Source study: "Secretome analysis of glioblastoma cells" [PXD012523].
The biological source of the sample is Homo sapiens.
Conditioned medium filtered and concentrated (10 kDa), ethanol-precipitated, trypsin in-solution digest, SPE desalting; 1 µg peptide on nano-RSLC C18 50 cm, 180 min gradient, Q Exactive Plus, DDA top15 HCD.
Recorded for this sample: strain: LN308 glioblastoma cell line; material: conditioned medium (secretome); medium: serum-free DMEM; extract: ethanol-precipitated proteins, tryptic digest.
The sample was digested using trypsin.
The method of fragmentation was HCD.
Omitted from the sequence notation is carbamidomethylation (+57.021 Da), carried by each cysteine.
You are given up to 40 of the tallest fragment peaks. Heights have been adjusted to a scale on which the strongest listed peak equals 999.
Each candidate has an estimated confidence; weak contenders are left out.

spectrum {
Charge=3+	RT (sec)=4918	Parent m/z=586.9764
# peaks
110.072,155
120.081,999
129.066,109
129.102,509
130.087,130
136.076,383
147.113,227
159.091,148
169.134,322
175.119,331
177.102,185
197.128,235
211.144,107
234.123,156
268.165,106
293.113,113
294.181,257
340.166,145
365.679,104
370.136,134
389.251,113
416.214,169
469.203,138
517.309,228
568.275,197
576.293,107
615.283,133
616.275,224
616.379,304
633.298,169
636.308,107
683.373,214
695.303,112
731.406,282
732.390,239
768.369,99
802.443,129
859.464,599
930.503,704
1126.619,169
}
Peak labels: 175.12 is y(1)+; 389.25 is y(3)+; 517.31 is y(4)+; 616.38 is y(5)+; 731.41 is y(6)+; 802.44 is y(7)+; 859.46 is y(8)+; 930.50 is y(9)+; 1126.62 is y(11)+; 633.30 is b(7)+; 370.14 is b(5)-NH3+; 469.20 is b(6)-NH3+; 615.28 is b(7)-H2O+; 616.28 is b(7)-NH3+; 129.07 is int. GA; 169.13 is int. PV-CO; 197.13 is int. PV; 268.17 is int. PVA; 120.08 is Imm-F
Peptide: NGSGAVFPVAGADVQTLR (very strong, 99%)
PTMs: none
Formula: C76H123N23O25
Calculated monoisotopic mass: 1757.9060 Da
Mass error: +0.8 ppm
Share of listed intensity explained: 58%
Cleavages seen: 9 of 17
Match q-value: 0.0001
Protein's organism: Homo sapiens